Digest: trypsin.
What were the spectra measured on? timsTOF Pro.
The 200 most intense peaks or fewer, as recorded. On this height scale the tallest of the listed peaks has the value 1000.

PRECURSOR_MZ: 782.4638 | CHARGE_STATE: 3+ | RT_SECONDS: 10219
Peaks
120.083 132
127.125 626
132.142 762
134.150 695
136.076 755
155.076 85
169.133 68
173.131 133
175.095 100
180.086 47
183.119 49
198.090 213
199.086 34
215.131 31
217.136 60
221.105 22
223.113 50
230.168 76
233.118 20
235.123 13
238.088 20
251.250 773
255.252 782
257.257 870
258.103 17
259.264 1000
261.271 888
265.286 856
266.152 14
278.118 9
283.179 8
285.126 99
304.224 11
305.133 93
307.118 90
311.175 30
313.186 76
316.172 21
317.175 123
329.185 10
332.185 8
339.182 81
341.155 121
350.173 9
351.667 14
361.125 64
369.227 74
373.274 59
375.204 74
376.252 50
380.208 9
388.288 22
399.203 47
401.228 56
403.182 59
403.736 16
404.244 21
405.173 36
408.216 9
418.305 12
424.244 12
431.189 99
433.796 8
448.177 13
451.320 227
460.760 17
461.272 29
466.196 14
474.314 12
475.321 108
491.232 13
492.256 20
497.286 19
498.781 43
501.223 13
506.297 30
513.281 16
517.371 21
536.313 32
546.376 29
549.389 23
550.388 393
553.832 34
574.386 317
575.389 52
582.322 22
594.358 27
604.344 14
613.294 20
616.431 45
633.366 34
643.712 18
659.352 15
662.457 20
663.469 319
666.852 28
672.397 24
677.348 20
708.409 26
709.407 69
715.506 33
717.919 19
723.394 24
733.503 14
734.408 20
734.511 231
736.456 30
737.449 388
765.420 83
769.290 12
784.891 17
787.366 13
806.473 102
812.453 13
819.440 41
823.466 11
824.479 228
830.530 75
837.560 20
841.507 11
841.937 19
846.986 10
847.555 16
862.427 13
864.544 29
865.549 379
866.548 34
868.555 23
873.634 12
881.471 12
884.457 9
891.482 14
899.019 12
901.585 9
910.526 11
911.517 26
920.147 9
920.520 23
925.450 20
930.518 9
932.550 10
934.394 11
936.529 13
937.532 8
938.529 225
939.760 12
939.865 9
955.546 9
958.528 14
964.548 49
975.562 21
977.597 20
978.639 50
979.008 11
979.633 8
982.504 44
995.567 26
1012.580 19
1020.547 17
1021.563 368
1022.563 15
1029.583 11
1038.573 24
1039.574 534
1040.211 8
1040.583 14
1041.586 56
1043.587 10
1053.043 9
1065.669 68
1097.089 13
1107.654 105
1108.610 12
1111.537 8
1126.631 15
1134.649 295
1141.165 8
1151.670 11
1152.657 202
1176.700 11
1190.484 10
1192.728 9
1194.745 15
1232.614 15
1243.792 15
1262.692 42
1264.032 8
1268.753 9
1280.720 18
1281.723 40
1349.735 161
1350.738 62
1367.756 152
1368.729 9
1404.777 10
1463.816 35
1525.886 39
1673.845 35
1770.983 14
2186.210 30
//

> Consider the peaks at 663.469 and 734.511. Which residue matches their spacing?
gap=71.042; residue=alanine (A); residue mass=71.037

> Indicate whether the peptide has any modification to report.
Yes, modified as follows: a TMTpro tag on the N-terminus and a TMTpro tag on K16.

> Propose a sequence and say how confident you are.
* [TMTpro]-AVVYSNTIQSIMAIVK[TMTpro] - 0.99

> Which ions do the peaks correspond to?
132.142 → reporter ion
136.076 → immonium Y
134.150 → reporter ion
127.125 → reporter ion
1039.574 → b7
550.388 → y2
737.449 → b4
865.549 → y5
1021.563 → b7-18
663.469 → y3
574.386 → b3
1134.649 → b8-18
734.511 → y4
824.479 → b5
451.320 → y1
938.529 → b6
1152.657 → b8
1349.735 → b10-18
1367.756 → b10
475.321 → b2
806.473 → b5-18
1065.669 → y7
1350.738 → b10-18 M+1
575.389 → b3 M+1
978.639 → y6
376.252 → b1
1262.692 → b9-18
1463.816 → b11-17
866.548 → y5 M+1
920.520 → b6-18
1280.720 → b9
1022.563 → b7-18 M+1
466.196 → YSNT internal
1040.583 → b7 M+1
910.526 → a6
1176.700 → y8-17
350.173 → VYS internal
Likely co-fragmented peptide: [TMTpro]-LVVVDFSATWC[Carbamidomethyl]GPC[Carbamidomethyl]K[TMTpro], charge 3, m/z 783.09; its peaks: b3 616.431, b4 715.506, y4 765.420, b5 830.530, y5 925.450, b6 977.597, y6 1111.537